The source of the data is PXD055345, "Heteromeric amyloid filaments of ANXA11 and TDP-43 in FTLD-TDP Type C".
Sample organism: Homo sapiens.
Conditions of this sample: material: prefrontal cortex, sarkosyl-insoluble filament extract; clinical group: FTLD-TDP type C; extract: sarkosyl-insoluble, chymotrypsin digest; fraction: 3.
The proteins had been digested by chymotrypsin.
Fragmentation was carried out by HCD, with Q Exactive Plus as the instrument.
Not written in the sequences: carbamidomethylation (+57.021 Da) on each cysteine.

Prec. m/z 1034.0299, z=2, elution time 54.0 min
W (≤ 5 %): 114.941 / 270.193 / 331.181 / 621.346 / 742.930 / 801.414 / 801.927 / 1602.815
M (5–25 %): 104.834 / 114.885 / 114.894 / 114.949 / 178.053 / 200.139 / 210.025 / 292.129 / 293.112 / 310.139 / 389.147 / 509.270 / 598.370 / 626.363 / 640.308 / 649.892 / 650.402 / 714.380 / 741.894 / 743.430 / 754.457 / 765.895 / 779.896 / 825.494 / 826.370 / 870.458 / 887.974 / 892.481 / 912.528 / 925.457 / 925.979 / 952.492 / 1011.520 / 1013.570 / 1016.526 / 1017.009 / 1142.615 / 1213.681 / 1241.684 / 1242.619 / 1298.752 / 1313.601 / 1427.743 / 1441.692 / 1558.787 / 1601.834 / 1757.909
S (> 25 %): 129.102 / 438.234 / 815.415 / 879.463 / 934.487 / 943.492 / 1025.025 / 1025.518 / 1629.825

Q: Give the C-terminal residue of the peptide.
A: Y = tyrosine.

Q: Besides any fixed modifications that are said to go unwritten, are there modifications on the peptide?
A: No.

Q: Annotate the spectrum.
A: 200.139 internal KA; 270.193 b2; 292.129 y2-H2O; 293.112 y2-NH3; 310.139 y2; 331.181 internal MAK; 389.147 internal GEMA; 438.234 y3; 509.270 y4; 598.370 a5; 621.346 b11^2; 626.363 b5; 640.308 y5; 714.380 b13^2; 754.457 b6; 779.896 b14^2; 815.415 b15^2; 825.494 b7; 826.370 y7; 870.458 b16-H2O^2; 879.463 b16^2; 912.528 b8; 934.487 b17-H2O^2; 943.492 b17^2; 1013.570 b9; 1025.025 precursor-H2O^2; 1025.518 precursor-NH3^2; 1142.615 b10; 1213.681 a11; 1241.684 b11; 1313.601 y12; 1427.743 b13; 1441.692 y13; 1558.787 b14; 1601.834 a15; 1629.825 b15; 1757.909 b16

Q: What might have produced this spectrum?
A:
1) LRENIKASTEVGEMAKQY - 0.99